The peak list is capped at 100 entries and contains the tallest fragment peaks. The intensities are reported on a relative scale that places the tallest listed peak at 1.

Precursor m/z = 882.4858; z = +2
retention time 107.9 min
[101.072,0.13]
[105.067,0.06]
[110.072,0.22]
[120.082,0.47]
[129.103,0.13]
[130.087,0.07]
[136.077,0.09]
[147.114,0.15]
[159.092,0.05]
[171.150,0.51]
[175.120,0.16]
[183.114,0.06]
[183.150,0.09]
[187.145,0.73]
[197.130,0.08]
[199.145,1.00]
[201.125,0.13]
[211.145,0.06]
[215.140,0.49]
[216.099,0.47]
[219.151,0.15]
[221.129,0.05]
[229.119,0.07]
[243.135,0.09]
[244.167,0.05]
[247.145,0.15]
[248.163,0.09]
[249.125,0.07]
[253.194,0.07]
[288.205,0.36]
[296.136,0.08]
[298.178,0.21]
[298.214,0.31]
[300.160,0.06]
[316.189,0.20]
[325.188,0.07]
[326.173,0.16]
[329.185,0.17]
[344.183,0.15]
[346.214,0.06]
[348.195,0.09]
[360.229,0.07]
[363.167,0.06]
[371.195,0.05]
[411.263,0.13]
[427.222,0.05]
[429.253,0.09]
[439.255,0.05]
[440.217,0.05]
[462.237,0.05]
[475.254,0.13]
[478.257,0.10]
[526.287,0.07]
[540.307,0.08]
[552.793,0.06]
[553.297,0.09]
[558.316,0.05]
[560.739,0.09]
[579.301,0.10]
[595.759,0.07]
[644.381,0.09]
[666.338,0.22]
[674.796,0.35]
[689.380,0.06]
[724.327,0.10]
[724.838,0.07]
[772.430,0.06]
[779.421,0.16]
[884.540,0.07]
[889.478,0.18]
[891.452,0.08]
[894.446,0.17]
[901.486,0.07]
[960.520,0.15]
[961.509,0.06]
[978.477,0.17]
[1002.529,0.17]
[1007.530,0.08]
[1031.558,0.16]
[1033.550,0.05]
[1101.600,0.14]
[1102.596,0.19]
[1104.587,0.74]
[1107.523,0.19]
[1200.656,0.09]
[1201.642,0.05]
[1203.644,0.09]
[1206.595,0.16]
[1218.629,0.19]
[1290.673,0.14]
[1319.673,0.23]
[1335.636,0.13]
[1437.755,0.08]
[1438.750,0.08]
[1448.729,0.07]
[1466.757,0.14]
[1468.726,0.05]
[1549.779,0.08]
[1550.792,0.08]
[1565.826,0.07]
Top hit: VVVFTNPIDISTTETK
Probability: 0.90
Mods: none | Precursor error: +12.3 ppm | Bond coverage: 13 of 15 | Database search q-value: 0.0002 | Measured neutral mass: 1762.957 Da
Fragment annotation:
m/z 120.082: immonium F
m/z 129.103: y1-18
m/z 130.087: y1-17
m/z 147.114: y1
m/z 171.150: a2
m/z 199.145: b2
m/z 248.163: y2
m/z 298.214: b3
m/z 325.188: internal NPI
m/z 326.173: internal PID
m/z 346.214: internal VVF
m/z 348.195: internal VFT
m/z 363.167: internal FTN
m/z 439.255: internal PIDI
m/z 440.217: internal NPID
m/z 462.237: internal VFTN
m/z 478.257: y4
m/z 526.287: internal PIDIS
m/z 552.793: y10(2+)
m/z 579.301: y5
m/z 666.338: y6
m/z 779.421: y7
m/z 894.446: y8
m/z 1007.530: y9
m/z 1104.587: y10
m/z 1218.629: y11
m/z 1319.673: y12
m/z 1448.729: y13-18
m/z 1466.757: y13
m/z 1565.826: y14

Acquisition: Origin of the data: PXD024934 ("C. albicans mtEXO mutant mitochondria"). Sample organism: Candida albicans. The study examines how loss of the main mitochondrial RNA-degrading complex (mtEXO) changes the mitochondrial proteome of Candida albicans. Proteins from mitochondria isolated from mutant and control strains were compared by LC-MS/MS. The sample: material: isolated mitochondria; extract: FASP trypsin digest. The protease used was trypsin. Instrument: LTQ Orbitrap Elite, HCD.